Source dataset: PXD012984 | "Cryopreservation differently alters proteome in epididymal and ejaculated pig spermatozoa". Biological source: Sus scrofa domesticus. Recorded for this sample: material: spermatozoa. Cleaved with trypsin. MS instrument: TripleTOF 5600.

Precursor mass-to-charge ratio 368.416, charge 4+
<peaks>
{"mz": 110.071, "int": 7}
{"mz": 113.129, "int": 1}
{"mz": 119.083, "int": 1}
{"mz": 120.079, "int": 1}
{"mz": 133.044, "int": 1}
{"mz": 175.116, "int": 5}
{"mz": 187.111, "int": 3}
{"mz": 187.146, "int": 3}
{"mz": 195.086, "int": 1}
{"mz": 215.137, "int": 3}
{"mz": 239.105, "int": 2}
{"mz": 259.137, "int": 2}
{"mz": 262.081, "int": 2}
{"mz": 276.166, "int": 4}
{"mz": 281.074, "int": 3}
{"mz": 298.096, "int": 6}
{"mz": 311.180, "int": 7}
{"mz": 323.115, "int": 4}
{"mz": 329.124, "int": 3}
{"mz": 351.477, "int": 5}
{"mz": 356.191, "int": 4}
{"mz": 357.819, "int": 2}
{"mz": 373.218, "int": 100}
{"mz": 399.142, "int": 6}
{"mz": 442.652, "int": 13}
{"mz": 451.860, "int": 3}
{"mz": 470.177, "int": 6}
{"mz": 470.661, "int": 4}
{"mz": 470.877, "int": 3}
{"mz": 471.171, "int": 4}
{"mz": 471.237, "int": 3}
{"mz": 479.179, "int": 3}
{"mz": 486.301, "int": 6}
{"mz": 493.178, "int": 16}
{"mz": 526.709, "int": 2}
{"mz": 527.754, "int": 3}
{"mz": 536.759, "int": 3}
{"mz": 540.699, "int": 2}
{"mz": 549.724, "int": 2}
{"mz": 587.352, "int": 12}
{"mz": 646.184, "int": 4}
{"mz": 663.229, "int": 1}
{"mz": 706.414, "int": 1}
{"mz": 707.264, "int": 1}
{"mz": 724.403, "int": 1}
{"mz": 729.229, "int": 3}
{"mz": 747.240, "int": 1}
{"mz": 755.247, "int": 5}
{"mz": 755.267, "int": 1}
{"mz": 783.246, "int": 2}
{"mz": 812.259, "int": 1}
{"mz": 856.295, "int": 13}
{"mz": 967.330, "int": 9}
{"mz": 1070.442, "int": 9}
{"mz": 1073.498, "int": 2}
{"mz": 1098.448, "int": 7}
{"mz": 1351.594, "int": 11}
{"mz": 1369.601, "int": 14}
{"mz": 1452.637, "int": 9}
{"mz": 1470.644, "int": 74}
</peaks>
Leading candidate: TC(cam)HMC(cam)GHTLPTR 99%
Bond coverage: 10 of 11; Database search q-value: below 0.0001; Measured neutral mass: 1469.635 Da
Annotated peaks: 110.07 (Imm-H), 133.04 (Imm-C(cam)), 175.12 (y1), 187.11 (y3 2+), 187.15 (int(TL-CO)), 215.14 (int(TL)), 259.14 (y2-NH3), 262.08 (b2), 276.17 (y2), 298.10 (int(C(cam)H)), 329.12 (b8 3+), 356.19 (y3-NH3), 373.22 (y3), 399.14 (b3), 442.65 (b7 2+), 471.24 (y8 2+), 486.30 (y4), 493.18 (b8 2+), 527.75 (y9-H2O 2+), 536.76 (y9 2+), 549.72 (b9 2+), 587.35 (y5), 724.40 (y6), 729.23 (b6-H2O), 747.24 (b6), 967.33 (b8-H2O), 1098.45 (b9), 1351.59 (y11-H2O), 1369.60 (y11), 1470.64 (precursor)